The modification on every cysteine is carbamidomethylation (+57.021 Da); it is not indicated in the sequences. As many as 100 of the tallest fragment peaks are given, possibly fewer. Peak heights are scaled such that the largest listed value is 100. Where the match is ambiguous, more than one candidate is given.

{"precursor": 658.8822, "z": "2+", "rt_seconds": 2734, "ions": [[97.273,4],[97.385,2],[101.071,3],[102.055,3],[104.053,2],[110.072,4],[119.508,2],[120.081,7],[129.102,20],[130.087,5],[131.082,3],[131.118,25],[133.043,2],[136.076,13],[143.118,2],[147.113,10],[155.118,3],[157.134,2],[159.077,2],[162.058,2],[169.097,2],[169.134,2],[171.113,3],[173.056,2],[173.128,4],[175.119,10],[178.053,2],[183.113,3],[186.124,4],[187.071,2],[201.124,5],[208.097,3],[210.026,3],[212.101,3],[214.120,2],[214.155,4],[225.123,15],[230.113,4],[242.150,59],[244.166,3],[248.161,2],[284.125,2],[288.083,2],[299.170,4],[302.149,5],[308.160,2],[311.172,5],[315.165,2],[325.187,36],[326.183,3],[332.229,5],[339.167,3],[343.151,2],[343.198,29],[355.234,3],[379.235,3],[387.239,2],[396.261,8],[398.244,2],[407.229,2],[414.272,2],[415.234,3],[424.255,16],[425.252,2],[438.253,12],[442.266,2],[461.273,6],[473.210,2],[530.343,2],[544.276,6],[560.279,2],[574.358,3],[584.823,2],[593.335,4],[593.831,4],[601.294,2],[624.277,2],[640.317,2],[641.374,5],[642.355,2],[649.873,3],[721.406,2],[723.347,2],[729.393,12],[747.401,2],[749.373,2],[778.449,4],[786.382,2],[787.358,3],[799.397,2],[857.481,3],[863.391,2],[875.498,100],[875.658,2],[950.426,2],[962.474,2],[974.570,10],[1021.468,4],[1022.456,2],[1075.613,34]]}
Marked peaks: 147.11 [y(1)]; 332.23 [y(3)]; 461.27 [y(4)]; 574.36 [y(5)]; 778.45 [y(7)]; 875.50 [y(8)]; 438.25 [y(8)++]; 974.57 [y(9)]; 1075.61 [y(10)]; 242.15 [b(2)]; 343.20 [b(3)]; 442.27 [b(4)]; 129.10 [y(1)-H2O]; 130.09 [y(1)-NH3]; 857.48 [y(8)-H2O]; 593.34 [y(11)-H2O++]; 593.83 [y(11)-NH3++]; 225.12 [b(2)-NH3]; 325.19 [b(3)-H2O]; 424.26 [b(4)-H2O]; 214.16 [a(2)]; 414.27 [a(4)]; 649.87 [p-H2O++]; 159.08 [int(EG-CO)]; 173.13 [int(TV-CO)]; 183.11 [int(TV-H2O)]; 186.12 [int(GK)]; 187.07 [int(EG)]; 201.12 [int(TV)]; 212.10 [int(QT-H2O)]; 230.11 [int(QT)]; 302.15 [int(PGF)]; 315.17 [int(EGK)]; 415.23 [int(PGFI)]; 544.28 [int(PGFIE)]; 101.07 [imm(Q)]; 102.06 [imm(E)]; 120.08 [imm(F)]
Peptide call: LQTVPGFIEGKK [99%]
Mods: none; Elemental formula: C61H101N15O17; Order not shown by the fragments: L1-Q2, G6-F7, G10-K11
Likely interfering peptide: SRIEDADYAVEVSNM[Oxidation]TR, charge 3, m/z 657.97; its peaks: 175.12 [y(1)]; 601.29 [b(5)]; 624.28 [y(5)]; 723.35 [y(6)]; 787.36 [b(7)]; 950.43 [b(8)]

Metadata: In terms of species, the sample is from Ectocarpus siliculosus. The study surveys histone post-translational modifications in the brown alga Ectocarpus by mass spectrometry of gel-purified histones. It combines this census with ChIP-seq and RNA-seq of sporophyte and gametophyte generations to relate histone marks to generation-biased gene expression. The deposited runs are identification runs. Experimental condition: strain: Ec32; material: histones from isolated nuclei; extract: acid-extracted histones, SDS-PAGE gel band, protease digest. Protein cleavage by trypsin. Fragmentation: HCD; instrument: Q Exactive HF-X.